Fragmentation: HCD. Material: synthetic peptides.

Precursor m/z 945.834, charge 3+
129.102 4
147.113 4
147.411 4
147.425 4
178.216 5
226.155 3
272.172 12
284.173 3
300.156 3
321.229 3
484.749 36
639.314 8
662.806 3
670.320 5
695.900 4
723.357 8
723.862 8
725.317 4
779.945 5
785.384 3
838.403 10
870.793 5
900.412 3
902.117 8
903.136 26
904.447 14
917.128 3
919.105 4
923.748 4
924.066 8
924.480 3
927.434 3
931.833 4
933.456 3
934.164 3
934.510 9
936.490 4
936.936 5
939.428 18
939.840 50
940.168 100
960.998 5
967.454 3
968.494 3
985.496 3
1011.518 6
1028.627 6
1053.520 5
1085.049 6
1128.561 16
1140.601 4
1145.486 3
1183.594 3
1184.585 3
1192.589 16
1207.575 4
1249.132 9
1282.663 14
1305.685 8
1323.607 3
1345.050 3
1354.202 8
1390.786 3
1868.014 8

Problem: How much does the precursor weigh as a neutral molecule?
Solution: Take the m/z, subtract 1.00728, multiply what remains by 3, and you get 2834.480 Da.

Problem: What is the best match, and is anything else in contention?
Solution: KPLLQSFTLPHQPAPPDAGPGEREPR (confident, 99%)

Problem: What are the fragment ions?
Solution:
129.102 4 unknown
147.113 4 unknown
147.411 4 unknown
147.425 4 unknown
178.216 5 unknown
226.155 3 b2
272.172 12 y2
284.173 3 unknown
300.156 3 unknown
321.229 3 b3-H2O
484.749 36 y9^2
639.314 8 y12^2
662.806 3 unknown
670.320 5 unknown
695.900 4 b12^2
723.357 8 y14^2
723.862 8 y14^2+i
725.317 4 unknown
779.945 5 b14^2
785.384 3 unknown
838.403 10 unknown
870.793 5 y24^3
900.412 3 unknown
902.117 8 unknown
903.136 26 y25^3
904.447 14 y17^2
917.128 3 unknown
919.105 4 unknown
923.748 4 unknown
924.066 8 unknown
924.480 3 unknown
927.434 3 unknown
931.833 4 unknown
933.456 3 unknown
934.164 3 unknown
934.510 9 b17^2
936.490 4 unknown
936.936 5 unknown
939.428 18 unknown
939.840 50 precursor-H2O^3
940.168 100 precursor-NH3^3
960.998 5 y18^2
967.454 3 unknown
968.494 3 y9
985.496 3 unknown
1011.518 6 y19^2
1028.627 6 b9
1053.520 5 unknown
1085.049 6 y20^2
1128.561 16 y21^2
1140.601 4 unknown
1145.486 3 unknown
1183.594 3 y22-H2O^2
1184.585 3 unknown
1192.589 16 y22^2
1207.575 4 unknown
1249.132 9 y23^2
1282.663 14 b24^2
1305.685 8 y24^2
1323.607 3 unknown
1345.050 3 unknown
1354.202 8 y25^2
1390.786 3 b12
1868.014 8 b17